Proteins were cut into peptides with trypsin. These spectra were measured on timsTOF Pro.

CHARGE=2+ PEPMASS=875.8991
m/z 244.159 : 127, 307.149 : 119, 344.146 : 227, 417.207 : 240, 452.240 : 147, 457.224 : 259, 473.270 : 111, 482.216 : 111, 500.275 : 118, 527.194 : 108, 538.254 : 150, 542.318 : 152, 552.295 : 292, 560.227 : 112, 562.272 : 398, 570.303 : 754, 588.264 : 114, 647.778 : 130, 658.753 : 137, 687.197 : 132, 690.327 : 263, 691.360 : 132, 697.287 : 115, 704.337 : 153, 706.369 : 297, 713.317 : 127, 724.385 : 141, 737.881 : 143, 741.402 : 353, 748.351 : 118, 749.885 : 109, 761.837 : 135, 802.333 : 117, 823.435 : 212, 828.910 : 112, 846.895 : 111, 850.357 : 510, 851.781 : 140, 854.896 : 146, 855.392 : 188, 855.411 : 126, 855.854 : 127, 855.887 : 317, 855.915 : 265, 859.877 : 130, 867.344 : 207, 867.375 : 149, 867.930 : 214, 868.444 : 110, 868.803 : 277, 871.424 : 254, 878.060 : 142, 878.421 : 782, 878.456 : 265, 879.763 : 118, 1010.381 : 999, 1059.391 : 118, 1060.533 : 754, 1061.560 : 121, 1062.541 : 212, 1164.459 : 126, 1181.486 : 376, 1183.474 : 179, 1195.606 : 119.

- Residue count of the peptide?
  It contains 13 residues.

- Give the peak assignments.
  y4 at 562.272; y5 +Q at 690.327; y6 +C[Carbamidomethyl] at 850.357; y7 +C[Carbamidomethyl] at 1010.381; y8 +K[Carbamyl] at 1181.486; y9^2 +L at 647.778; y10^2 +L at 704.337; y11^2 +D at 761.837; b3 +EVD at 344.146; b4 +L at 457.224; b5 +L at 570.303; b6 +K[Carbamyl] at 741.402; y8-NH3 at 1164.459; b5-H2O at 552.295; b6-NH3 at 724.385; p-NH3^2 at 867.375

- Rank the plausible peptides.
  EVDLLK[Carbamyl]C[Carbamidomethyl]C[Carbamidomethyl]QQQMR
Match confidence: 0.90

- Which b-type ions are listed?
  b3, b4, b5 and b6.

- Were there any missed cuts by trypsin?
  No missed cleavages.

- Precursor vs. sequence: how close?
  Calculation gives m/z 875.9053, hence an error of -7.1 ppm.

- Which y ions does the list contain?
  y4, y5, y6, y7, y8, y9, y10 and y11.